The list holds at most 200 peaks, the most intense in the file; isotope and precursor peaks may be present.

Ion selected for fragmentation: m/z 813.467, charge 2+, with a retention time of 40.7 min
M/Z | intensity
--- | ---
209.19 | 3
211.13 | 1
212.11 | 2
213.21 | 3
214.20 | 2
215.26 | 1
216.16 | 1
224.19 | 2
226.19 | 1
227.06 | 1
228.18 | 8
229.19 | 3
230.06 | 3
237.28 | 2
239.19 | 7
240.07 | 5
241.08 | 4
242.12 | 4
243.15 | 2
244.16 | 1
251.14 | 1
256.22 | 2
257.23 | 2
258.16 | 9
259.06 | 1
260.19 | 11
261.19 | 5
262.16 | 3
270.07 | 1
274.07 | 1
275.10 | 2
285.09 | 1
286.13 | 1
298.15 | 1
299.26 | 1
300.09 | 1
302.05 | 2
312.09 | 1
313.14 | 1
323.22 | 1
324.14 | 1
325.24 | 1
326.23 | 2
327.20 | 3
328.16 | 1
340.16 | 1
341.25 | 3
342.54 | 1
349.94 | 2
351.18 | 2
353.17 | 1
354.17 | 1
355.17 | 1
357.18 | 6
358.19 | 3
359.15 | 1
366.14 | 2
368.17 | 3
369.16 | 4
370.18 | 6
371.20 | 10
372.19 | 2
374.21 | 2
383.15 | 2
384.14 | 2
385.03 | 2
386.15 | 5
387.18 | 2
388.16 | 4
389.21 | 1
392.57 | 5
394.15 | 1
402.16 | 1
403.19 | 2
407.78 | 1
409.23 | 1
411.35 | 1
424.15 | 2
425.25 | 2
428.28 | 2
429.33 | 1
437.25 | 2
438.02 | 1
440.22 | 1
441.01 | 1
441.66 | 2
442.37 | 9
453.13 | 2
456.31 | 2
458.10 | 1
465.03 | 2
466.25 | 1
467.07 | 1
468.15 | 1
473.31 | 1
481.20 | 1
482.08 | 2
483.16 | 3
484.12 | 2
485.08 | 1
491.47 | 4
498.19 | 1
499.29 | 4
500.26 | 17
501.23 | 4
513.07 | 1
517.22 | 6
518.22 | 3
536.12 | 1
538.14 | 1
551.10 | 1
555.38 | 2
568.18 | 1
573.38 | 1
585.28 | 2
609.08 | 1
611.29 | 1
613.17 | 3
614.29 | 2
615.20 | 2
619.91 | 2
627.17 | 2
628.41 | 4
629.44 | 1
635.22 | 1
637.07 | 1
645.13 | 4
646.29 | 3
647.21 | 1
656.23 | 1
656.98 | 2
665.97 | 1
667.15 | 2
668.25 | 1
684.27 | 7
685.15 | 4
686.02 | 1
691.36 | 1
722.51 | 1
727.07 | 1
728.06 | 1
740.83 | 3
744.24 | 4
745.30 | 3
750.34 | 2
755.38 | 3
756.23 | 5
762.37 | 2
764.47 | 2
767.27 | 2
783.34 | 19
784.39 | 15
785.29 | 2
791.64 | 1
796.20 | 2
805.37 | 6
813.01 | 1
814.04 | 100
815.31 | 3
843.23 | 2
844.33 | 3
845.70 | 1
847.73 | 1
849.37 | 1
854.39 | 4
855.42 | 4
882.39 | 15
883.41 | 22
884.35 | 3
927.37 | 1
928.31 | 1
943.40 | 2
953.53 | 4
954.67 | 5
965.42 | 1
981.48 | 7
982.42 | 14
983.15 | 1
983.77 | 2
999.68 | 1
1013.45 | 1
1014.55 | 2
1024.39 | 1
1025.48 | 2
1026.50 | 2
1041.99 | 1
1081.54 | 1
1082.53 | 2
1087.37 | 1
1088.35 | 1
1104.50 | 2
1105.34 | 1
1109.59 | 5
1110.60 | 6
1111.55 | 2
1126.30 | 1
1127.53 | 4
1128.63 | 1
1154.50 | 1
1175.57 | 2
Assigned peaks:
m/z 260.19: y2 +LK
m/z 388.16: y3 +Q
m/z 517.22: y4 +E
m/z 645.13: y5 +Q
m/z 744.24: y6 +V
m/z 385.03: b3 +VRE
m/z 500.26: b4 +D
m/z 613.17: b5 +I
m/z 684.27: b6 +A
m/z 783.34: b7 +V
m/z 882.39: b8 +V
m/z 981.48: b9 +V
m/z 1109.59: b10 +Q
m/z 242.12: y2-H2O
m/z 370.18: y3-H2O
m/z 368.17: b3-NH3
m/z 482.08: b4-H2O
m/z 483.16: b4-NH3
m/z 228.18: a2
m/z 357.18: a3
m/z 585.28: a5
m/z 389.21: y3 13C
m/z 501.23: b4 13C
Best match: VREDIAVVVQEQLK
Assignment confidence: 0.99
Not ruled out: none found
Elemental formula: C71H124N20O23 | Calculated mass: 1624.9148 Da | Backbone bonds with an ion: 10 of 13 | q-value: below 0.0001 | Protein: Oligopeptide-binding protein AppA (appA, P42061) | Location: 395-408 | Order not fixed by the main ion series: V1-E3, L13-K14

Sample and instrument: This sample is of Bacillus subtilis subsp. subtilis NCIB 3610 = ATCC 6051 = DSM 10 origin. Experimental condition: strain: NCIB 3610; material: pellicle biofilm cells; time: 32 h. The peptides result from digestion with trypsin. These are HCD spectra. Fragments were measured at unit resolution, so match them within 0.5 m/z.